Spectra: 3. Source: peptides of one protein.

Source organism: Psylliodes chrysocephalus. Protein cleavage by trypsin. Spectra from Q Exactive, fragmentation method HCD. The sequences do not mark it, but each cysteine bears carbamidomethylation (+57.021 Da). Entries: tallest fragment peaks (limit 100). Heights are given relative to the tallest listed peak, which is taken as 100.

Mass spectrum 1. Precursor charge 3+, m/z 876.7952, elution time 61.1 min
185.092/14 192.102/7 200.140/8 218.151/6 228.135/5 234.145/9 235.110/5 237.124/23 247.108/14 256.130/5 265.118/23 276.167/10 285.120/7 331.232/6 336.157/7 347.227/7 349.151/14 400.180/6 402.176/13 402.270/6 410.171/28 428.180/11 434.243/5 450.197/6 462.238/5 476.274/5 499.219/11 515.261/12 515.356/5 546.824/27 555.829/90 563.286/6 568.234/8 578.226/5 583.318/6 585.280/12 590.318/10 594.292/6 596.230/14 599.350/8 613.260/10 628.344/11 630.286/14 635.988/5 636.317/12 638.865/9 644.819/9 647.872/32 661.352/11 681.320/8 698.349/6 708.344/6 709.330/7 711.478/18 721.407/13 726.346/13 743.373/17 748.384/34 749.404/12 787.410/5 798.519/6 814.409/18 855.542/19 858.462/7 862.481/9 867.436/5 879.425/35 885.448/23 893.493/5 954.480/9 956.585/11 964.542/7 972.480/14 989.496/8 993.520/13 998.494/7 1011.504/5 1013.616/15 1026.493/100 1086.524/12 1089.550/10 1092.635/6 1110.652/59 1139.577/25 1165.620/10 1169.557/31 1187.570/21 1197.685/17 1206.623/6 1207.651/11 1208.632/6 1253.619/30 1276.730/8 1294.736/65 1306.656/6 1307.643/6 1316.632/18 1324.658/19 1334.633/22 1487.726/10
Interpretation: YTHIDIAASGGTFPSPGTGSPVLALAK (0.99)
Marked peaks:
int PS: 185.092
y2-H2O: 200.140
y2: 218.151
a2: 237.124
b2-H2O: 247.108
int PGT: 256.130
b2: 265.118
y3: 331.232
int PGTGS: 400.180
b3: 402.176
y4: 402.270
b4: 515.261
y5: 515.356
y12-H2O^2: 546.824
y12^2: 555.829
b12-H2O^2: 585.280
b12^2: 594.292
y13^2: 599.350
b5: 630.286
y14-H2O^2: 638.865
y14^2: 647.872
y7: 711.478
y15^2: 721.407
b6: 743.373
y8: 798.519
b7: 814.409
b8-H2O: 867.436
b8: 885.448
b9-H2O: 954.480
y10: 956.585
b9: 972.480
b11: 1086.524
y12-H2O: 1092.635
y12: 1110.652
b12-H2O: 1169.557
b12: 1187.570
y13: 1197.685
y14-H2O: 1276.730
y14: 1294.736
b13-H2O: 1316.632
b13: 1334.633

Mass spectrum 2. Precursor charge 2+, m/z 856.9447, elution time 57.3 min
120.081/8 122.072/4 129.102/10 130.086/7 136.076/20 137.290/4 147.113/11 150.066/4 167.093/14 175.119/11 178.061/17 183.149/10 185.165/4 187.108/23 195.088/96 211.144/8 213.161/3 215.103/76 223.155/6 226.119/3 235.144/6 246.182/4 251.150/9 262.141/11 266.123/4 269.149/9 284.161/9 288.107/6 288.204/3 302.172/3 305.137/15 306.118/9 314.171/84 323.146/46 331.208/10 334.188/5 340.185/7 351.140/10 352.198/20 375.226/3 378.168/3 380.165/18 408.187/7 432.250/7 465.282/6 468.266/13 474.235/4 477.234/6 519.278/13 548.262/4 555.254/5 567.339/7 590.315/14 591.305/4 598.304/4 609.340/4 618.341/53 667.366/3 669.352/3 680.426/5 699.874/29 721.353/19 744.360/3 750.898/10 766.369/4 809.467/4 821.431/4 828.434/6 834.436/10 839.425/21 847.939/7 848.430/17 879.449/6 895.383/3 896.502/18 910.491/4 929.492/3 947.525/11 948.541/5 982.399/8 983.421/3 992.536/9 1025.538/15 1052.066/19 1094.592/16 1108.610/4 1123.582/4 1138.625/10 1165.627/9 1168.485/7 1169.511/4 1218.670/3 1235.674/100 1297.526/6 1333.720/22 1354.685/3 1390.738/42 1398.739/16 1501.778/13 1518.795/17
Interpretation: GHQGPAAFLIMASGLDK (0.99)
Marked peaks:
imm. F: 120.081
y1-H2O: 129.102
y1-NH3: 130.086
y1: 147.113
a2: 167.093
b2: 195.088
int GPA: 226.119
y2: 262.141
b3-H2O: 305.137
b3-NH3: 306.118
b3: 323.146
y3: 375.226
b4: 380.165
y4: 432.250
y5: 519.278
b6: 548.262
y6: 590.315
y13^2: 667.366
y7: 721.353
y15-H2O^2: 750.898
b8: 766.369
y16^2: 828.434
y8: 834.436
parent-H2O^2: 847.939
parent-NH3^2: 848.430
b9: 879.449
y9: 947.525
b10: 992.536
y10: 1094.592
b11: 1123.582
y11: 1165.627
y12-H2O: 1218.670
y13: 1333.720
y14: 1390.738
y15-NH3: 1501.778
y15: 1518.795
Likely interfering peptide: DVVYPLESELVHGVR, charge 2, m/z 856.46; its peaks: y1 175.119, b2 215.103, b3 314.171, y3 331.208, y4 468.266, b4 477.234, y5 567.339, y7 809.467, y8 896.502, y9 1025.538, y10 1138.625, y11 1235.674, y12 1398.739

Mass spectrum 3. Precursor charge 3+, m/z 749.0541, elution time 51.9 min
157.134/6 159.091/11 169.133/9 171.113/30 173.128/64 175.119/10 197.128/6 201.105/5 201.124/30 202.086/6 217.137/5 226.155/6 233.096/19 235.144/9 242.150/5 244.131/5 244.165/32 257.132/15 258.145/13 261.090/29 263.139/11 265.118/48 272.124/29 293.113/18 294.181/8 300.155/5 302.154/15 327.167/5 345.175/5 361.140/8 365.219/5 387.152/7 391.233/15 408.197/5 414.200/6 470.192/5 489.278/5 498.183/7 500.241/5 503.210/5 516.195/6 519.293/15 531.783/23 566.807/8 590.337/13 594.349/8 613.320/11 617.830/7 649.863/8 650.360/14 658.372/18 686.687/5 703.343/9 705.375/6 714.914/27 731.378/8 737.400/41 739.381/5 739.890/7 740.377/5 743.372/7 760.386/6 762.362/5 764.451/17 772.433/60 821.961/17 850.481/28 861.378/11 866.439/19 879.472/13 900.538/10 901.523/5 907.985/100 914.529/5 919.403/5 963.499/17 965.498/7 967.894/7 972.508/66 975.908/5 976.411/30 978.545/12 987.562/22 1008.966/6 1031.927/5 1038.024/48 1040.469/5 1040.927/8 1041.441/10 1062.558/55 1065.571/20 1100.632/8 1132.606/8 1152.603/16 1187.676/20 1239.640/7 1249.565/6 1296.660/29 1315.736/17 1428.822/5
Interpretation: GIMEGDDVIQSLSKPSVQVSR (0.99)
Marked peaks:
b2: 171.113
y1: 175.119
b3: 302.154
int GDDV: 387.152
y4: 489.278
y12-NH3^2: 649.863
y12^2: 658.372
y13^2: 714.914
y14^2: 764.451
y7: 772.433
y15^2: 821.961
y16^2: 879.472
y17^2: 907.985
y18-H2O^2: 963.499
y18^2: 972.508
y9: 987.562
y19^2: 1038.024
b10-H2O: 1040.469
y11: 1187.676
y12: 1315.736
y13: 1428.822

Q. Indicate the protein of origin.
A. Cytosol aminopeptidase domain-containing protein (PSYICH_LOCUS10985, A0A9P0D4G5).

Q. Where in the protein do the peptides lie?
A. GIMEGDDVIQSLSKPSVQVSR (505-525), GHQGPAAFLIMASGLDK (526-542), YTHIDIAASGGTFPSPGTGSPVLALAK (553-579).

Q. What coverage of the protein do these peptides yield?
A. 11% of the protein: 65 of 583 residues.